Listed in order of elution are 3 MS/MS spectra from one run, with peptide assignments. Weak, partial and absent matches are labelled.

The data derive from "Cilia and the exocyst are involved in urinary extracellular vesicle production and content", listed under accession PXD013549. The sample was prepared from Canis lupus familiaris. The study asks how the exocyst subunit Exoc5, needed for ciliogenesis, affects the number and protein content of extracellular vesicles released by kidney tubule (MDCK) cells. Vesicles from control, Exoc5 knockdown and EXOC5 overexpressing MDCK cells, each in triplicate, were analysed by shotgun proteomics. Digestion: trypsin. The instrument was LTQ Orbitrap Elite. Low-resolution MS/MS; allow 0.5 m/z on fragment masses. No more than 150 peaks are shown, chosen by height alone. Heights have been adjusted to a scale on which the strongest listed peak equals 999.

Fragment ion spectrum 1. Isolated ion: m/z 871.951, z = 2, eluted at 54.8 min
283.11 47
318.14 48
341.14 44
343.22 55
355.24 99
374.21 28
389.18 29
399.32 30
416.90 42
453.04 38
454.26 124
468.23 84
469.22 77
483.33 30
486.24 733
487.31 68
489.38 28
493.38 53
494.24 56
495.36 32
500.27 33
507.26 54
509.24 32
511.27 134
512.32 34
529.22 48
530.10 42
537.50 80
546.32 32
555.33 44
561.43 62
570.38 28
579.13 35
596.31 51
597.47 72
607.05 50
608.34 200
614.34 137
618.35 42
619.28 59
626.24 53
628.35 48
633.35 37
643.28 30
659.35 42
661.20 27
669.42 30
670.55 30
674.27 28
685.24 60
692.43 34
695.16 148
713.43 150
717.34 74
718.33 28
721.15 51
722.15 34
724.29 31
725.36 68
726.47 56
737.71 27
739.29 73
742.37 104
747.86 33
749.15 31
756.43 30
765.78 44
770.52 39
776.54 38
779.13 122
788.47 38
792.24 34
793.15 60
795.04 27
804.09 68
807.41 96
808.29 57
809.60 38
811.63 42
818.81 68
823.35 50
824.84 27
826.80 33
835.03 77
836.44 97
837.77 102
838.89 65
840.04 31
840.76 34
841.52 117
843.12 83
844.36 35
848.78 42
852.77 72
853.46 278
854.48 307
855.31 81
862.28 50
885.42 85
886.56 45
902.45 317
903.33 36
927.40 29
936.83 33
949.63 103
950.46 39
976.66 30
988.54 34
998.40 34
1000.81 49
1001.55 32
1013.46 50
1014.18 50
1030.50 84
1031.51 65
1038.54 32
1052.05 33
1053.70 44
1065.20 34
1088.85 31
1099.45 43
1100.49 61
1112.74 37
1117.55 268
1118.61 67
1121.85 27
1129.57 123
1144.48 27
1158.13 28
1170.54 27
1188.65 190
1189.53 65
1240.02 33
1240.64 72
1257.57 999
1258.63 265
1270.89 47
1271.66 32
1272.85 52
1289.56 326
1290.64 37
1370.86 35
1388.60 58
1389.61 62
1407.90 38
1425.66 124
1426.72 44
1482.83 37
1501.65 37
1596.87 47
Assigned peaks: 318.14 [y3 +GNK], 389.18 [y4 +A], 486.24 [y5 +P], 614.34 [y6 +Q], 742.37 [y7 +Q], 902.45 [y8 +C[+57.0215]], 1030.50 [y9 +Q], 1117.55 [y10 +S], 1188.65 [y11 +A], 1289.56 [y12 +T], 1388.60 [y13 +V], 695.16 [y13^2+], 1501.65 [y14 +L], 355.24 [b3 +[+57.0215]-ALL], 454.26 [b4 +V], 555.33 [b5 +T], 713.43 [b7 +AS], 841.52 [b8 +Q], 1001.55 [b9 +C[+57.0215]], 1129.57 [b10 +Q], 1257.57 [b11 +Q], 1425.66 [b13 +PA], 1482.83 [b14 +G], 468.23 [y5-H2O], 596.31 [y6-H2O], 725.36 [y7-NH3], 885.42 [y8-NH3], 1013.46 [y9-NH3], 1100.49 [y10-NH3], 1170.54 [y11-H2O], 608.34 [b6-H2O], 1240.64 [b11-NH3], 487.31 [y5 13C], 886.56 [y8-NH3 13C], 903.33 [y8 13C], 1031.51 [y9 13C], 1118.61 [y10 13C], 1189.53 [y11 13C], 1258.63 [b11 13C], 1290.64 [y12 13C], 1389.61 [y13 13C], 1426.72 [b13 13C]
Ranking:
- [+57.0215]-ALLVTASQC[+57.0215]QQPAGNK, probability 70%

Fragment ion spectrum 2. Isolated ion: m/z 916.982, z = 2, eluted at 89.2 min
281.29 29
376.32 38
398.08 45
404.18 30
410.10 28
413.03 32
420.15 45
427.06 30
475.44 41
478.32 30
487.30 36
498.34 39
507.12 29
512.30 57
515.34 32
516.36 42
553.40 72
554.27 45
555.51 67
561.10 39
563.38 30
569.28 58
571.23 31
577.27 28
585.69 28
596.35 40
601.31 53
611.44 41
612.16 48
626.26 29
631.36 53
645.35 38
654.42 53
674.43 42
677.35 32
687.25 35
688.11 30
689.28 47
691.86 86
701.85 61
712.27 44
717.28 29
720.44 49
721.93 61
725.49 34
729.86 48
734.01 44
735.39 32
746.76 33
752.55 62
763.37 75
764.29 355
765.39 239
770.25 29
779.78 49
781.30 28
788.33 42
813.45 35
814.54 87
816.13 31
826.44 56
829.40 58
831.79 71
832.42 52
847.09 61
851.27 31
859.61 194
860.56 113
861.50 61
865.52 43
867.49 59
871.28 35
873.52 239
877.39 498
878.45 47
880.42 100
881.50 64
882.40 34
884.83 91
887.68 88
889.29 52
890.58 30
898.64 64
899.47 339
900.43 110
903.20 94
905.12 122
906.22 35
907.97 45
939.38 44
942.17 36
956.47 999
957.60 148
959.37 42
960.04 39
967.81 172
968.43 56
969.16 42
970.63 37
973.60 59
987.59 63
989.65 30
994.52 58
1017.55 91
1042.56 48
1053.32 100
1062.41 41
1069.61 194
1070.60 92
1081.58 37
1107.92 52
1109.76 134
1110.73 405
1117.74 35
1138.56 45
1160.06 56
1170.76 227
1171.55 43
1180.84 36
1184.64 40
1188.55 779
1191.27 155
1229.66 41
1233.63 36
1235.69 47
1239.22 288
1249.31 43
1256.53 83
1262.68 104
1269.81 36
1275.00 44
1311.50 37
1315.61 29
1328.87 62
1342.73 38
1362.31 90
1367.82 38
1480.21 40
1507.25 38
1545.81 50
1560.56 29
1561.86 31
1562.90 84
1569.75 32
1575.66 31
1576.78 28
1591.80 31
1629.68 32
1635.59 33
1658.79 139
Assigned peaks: 859.61 [y7], 956.47 [y8 +P], 1069.61 [y9 +I], 487.30 [b4], 601.31 [b5 +N], 764.29 [b6 +Y], 877.39 [b7 +I], 1545.81 [b13], 1658.79 [b14 +L], 860.56 [y7 13C], 878.45 [b7 13C], 957.60 [y8 13C], 1070.60 [y9 13C]
Ranking:
- [+57.0215]-ISQTNYIPTQQDVLR, probability 75%

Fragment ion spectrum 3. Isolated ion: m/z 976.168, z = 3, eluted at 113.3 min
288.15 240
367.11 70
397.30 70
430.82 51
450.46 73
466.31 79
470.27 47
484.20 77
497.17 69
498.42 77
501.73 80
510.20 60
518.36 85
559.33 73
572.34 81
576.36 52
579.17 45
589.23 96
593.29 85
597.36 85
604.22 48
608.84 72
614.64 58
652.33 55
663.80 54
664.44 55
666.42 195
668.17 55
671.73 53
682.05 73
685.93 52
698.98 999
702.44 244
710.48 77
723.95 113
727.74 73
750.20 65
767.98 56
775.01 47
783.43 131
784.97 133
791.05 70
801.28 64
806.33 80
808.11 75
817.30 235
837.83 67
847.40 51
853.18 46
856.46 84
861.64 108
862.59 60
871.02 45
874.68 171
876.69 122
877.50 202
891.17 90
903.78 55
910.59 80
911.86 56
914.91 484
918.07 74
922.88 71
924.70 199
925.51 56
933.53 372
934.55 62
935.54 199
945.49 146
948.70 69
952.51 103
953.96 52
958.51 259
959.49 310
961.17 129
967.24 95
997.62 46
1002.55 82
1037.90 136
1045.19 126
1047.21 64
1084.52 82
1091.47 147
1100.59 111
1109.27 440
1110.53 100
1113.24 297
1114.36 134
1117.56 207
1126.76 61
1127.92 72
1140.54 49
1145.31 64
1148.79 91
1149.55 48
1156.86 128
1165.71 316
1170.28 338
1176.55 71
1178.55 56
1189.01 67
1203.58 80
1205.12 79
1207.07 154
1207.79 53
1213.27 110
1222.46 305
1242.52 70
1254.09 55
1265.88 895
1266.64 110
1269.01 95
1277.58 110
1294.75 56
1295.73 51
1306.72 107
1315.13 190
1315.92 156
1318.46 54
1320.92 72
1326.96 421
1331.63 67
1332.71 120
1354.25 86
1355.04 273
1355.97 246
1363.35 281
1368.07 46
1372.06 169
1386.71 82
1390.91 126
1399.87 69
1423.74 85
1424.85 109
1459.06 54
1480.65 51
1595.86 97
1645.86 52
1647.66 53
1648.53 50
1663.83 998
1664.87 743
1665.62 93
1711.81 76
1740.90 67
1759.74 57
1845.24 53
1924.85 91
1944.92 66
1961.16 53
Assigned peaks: 518.36 [y5], 589.23 [y6 +A], 702.44 [y7 +L], 1002.55 [y9 +K[+57.0215]D], 1117.56 [y10 +D], 1331.63 [y12 +DV], 666.42 [y12^2+], 723.95 [y13^2+ +D], 874.68 [y16^2+ +DEG], 1045.19 [y19^2+ +ANR], 1109.27 [y20^2+ +Q], 1165.71 [y21^2+ +L], 1222.46 [y22^2+ +L], 1265.88 [y23^2+ +S], 1315.13 [y24^2+ +V], 877.50 [y24^3+], 1372.06 [y25^2+ +L], 914.91 [y25^3+], 397.30 [b4], 484.20 [b5 +S], 597.36 [b6 +L], 710.48 [b7 +L], 1294.75 [b12], 1423.74 [b13 +E], 1595.86 [b15 +GD], 1924.85 [b18 +DVD], 1113.24 [b20^2+ +K[+57.0215]D], 1205.12 [b22^2+ +LA], 1355.04 [b25^2+ +GQD], 1390.91 [b26^2+ +A], 572.34 [y6-NH3], 1213.27 [y22-H2O^2+], 466.31 [b5-H2O], 817.30 [y8 or y15^2+], 952.51 [y17^2+ or y26^3+], 1295.73 [b12 13C]
Ranking:
- AILVSLLQANRDEGDDVDK[+57.0215]DLAGQDAK, probability 35%
- AILVSLLQANRDEGDDVDKD[+57.0215]LAGQDAK, probability 30%